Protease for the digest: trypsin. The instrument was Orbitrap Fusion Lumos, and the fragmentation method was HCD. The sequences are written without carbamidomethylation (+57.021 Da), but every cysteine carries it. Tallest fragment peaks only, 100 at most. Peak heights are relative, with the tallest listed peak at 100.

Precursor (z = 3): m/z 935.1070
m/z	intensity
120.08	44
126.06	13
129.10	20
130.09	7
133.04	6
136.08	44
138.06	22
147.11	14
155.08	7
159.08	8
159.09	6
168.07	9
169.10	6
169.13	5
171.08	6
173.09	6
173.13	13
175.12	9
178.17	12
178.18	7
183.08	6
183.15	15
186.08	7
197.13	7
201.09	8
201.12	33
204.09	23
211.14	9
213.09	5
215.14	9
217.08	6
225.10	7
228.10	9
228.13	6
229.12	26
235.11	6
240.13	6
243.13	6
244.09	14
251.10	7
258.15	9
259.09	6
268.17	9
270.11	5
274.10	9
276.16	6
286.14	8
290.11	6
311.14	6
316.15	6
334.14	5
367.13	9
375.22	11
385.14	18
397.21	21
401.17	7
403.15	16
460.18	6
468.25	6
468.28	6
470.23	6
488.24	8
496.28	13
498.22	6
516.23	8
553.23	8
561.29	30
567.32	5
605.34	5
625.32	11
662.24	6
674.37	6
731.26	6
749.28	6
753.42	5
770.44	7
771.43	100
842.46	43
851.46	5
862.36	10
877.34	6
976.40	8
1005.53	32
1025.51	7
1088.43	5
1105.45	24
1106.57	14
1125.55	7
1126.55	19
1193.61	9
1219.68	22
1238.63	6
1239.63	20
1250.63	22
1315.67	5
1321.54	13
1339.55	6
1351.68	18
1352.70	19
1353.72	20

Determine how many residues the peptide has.
Residues: 26.

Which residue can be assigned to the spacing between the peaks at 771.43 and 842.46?
The gap comes to 71.03. The residue that fits is alanine (A), residue mass 71.04.

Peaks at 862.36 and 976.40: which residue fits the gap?
With a residue mass of 114.04, asparagine (N) matches the gap of 114.04.

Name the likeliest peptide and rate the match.
VEGDTCSLNEFSITGSTYAPIGEVQ(deam)K (near certain)

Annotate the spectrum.
147.11 -> y1, 276.16 -> y2, 375.22 -> y3, 561.29 -> y5, 674.37 -> y6, 771.43 -> y7, 842.46 -> y8, 1005.53 -> y9, 1106.57 -> y10, 1193.61 -> y11, 1250.63 -> y12, 1351.68 -> y13, 229.12 -> b2, 286.14 -> b3, 401.17 -> b4, 662.24 -> b6, 749.28 -> b7, 862.36 -> b8, 976.40 -> b9, 1105.45 -> b10, 1339.55 -> b12, 129.10 -> y1-H2O, 130.09 -> y1-NH3, 753.42 -> y7-H2O, 731.26 -> b7-H2O, 1088.43 -> b10-NH3, 1321.54 -> b12-H2O, 201.12 -> a2, 258.15 -> a3, 159.08 -> internal-TG, 169.10 -> internal-AP, 183.15 -> internal-PI-CO, 197.13 -> internal-IT-H2O, 211.14 -> internal-PI, 215.14 -> internal-IT, 217.08 -> internal-DT, 228.13 -> internal-LN, 235.11 -> internal-FS, 244.09 -> internal-NE, 268.17 -> internal-PIG, 274.10 -> internal-GDT, 397.21 -> internal-PIGE, 403.15 -> internal-EGDT, 496.28 -> internal-PIGEV, 625.32 -> internal-PIGEVQ(deam), 120.08 -> imm F, 133.04 -> imm C(cam), 136.08 -> imm Y

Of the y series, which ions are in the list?
y1, y2, y3, y5, y6, y7, y8, y9, y10, y11, y12 and y13.

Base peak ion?
That peak, m/z 771.43, is y7: the last 7 residues (PIGEVQK), charge 1+.

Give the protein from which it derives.
Sarcoplasmic/endoplasmic reticulum calcium ATPase 2 (Atp2a2, O55143, Mus musculus), residues 372 to 397.

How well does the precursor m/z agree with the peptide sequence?
The computed m/z is 935.1041; the error is therefore +3.1 ppm.